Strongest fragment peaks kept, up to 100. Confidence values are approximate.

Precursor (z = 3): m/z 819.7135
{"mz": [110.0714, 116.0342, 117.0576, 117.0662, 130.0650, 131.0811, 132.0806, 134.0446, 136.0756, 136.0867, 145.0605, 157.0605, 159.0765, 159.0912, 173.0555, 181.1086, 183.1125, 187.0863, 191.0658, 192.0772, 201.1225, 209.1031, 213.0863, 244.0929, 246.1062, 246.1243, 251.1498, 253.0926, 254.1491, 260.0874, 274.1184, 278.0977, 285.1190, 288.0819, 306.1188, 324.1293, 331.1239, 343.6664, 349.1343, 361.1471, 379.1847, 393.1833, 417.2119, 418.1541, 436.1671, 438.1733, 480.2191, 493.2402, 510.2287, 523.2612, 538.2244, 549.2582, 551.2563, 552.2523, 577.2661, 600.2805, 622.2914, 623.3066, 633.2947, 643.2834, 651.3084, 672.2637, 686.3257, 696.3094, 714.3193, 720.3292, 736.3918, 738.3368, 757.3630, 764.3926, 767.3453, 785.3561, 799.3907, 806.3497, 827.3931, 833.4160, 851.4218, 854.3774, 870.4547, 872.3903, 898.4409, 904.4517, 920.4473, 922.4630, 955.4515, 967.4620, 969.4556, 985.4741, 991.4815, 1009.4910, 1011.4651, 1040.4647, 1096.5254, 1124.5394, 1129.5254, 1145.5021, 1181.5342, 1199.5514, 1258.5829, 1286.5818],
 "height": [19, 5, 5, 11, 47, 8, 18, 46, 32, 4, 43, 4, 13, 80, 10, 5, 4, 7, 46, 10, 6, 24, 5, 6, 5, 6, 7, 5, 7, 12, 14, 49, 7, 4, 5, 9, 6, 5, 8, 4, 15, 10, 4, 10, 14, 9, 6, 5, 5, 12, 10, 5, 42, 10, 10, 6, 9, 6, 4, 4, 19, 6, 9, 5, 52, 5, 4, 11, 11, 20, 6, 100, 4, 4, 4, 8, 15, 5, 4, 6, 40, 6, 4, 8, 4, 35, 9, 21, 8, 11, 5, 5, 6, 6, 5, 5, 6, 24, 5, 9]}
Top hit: AHDGGIYAISWSPDSTHLLSASGD (99%)
Mods: none; Chemical formula: C107H157N29O38; Matched intensity: 72%; Precursor neutral mass: 2456.119 Da
Peak identities:
134.0446,y1
191.0658,y2
278.0977,y3
349.1343,y4
436.1671,y5
799.3907,y8
1199.5514,y12
600.2805,y12(2+)
1286.5818,y13
209.1031,b2
324.1293,b3
438.1733,b5
551.2563,b6
714.3193,b7
785.3561,b8
393.1833,b8(2+)
898.4409,b9
985.4741,b10
493.2402,b10(2+)
1258.5829,b12
116.0342,y1-H2O
173.0555,y2-H2O
260.0874,y3-H2O
331.1239,y4-H2O
418.1541,y5-H2O
969.4556,y10-H2O
1181.5342,y12-H2O
306.1188,b3-H2O
696.3094,b7-H2O
767.3453,b8-H2O
967.4620,b10-H2O
181.1086,a2
523.2612,a6
686.3257,a7
757.3630,a8
117.0662,int(SG-CO)
131.0811,int(SA-CO)
145.0605,int(SG)
159.0765,int(SA)
183.1125,int(IS-H2O)
201.1225,int(IS)
213.0863,int(PD)
246.1062,int(SAS)
246.1243,int(SW-CO)
251.1498,int(HL)
253.0926,int(HD)
274.1184,int(SW)
361.1471,int(SWS)
538.2244,int(PDSTH)
651.3084,int(PDSTHL)
110.0714,imm(H)
136.0756,imm(Y)
159.0912,imm(W)

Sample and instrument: Sample from Homo sapiens. Ion dissociation was performed by HCD.